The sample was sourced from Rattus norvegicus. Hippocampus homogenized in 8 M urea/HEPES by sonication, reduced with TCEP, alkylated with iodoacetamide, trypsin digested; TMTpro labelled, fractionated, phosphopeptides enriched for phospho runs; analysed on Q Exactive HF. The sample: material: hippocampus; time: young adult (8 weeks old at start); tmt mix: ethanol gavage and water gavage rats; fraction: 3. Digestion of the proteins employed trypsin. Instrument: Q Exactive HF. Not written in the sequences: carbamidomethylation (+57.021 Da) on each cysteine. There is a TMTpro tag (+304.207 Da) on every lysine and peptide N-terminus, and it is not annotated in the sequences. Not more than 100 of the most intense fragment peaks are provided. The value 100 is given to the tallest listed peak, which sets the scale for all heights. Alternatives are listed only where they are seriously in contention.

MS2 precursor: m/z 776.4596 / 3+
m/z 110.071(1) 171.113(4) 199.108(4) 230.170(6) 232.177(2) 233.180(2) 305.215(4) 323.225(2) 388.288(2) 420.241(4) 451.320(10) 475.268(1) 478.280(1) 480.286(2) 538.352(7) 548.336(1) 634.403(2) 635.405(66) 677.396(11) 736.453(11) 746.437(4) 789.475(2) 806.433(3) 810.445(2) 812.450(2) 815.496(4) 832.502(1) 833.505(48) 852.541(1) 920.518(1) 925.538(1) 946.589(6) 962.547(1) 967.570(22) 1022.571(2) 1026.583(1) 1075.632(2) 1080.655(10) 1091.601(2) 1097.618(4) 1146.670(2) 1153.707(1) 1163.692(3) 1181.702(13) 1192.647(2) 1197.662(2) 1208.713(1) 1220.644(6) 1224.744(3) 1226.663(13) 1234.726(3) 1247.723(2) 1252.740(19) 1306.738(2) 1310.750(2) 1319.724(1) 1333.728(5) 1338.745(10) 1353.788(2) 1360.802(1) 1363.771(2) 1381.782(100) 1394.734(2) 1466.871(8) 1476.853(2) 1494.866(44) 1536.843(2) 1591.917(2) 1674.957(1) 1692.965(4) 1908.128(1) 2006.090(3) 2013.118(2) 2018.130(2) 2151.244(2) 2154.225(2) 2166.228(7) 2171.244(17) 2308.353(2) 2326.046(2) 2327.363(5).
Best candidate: DKDITAELPTPSK (confidence 0.99)
Modifications: only the fixed ones | Molecular formula: C85[13C]21H178N18[15N]6O32 | Precursor error: +0.2 ppm | Intensity explained: 74% | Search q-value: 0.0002
Peak annotations: 171.113 internal PT-28, 199.108 internal PT, 305.215 cleaved tag, 420.241 b1, 451.320 y1, 538.352 y2, 548.336 internal KD, 635.405 y3, 736.453 y4, 815.496 y5-18, 833.505 y5, 852.541 b2, 946.589 y6, 967.570 b3, 1075.632 y7, 1080.655 b4, 1146.670 y8, 1153.707 a5, 1163.692 b5-18, 1181.702 b5, 1224.744 a6, 1234.726 b6-18, 1247.723 y9, 1252.740 b6, 1353.788 a7, 1360.802 y10, 1363.771 b7-18, 1381.782 b7, 1466.871 a8, 1476.853 b8-18, 1494.866 b8, 1591.917 b9, 1674.957 b10-18, 1692.965 b10, 1908.128 y12, 2327.363 p